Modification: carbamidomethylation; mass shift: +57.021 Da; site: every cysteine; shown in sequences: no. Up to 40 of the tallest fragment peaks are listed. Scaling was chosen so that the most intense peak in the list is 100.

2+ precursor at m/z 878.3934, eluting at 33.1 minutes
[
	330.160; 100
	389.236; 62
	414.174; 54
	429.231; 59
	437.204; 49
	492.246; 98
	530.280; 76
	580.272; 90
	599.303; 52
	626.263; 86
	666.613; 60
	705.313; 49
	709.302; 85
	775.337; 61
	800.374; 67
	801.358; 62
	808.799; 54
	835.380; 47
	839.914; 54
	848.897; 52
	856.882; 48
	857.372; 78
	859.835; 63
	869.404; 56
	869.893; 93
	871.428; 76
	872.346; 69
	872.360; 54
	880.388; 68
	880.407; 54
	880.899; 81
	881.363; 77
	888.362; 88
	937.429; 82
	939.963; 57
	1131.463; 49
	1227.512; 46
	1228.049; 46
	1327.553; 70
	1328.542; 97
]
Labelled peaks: 580.272 [y5], 709.302 [y6 +E], 937.429 [y8 +DL], 1327.553 [y12], 330.160 [b3 +SIE], 429.231 [b4 +V], 530.280 [b5 +T], 705.313 [y13-NH3++], 599.303 [b6-H2O], 801.358 [b8-H2O], 869.404 [parent-H2O++], 869.893 [parent-NH3++]
Ranking: {"SIEVTSDSDLESMTNK": "moderate"}
Precursor neutral mass: 1754.772 Da

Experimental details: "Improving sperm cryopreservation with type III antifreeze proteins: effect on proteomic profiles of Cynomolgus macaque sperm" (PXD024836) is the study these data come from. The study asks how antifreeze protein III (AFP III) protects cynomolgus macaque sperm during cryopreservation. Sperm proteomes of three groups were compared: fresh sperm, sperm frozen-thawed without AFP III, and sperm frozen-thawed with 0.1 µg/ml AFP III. Sample details: organism: Macaca fascicularis; material: sperm. Protease: trypsin. The experiment used timsTOF Pro as its mass spectrometer.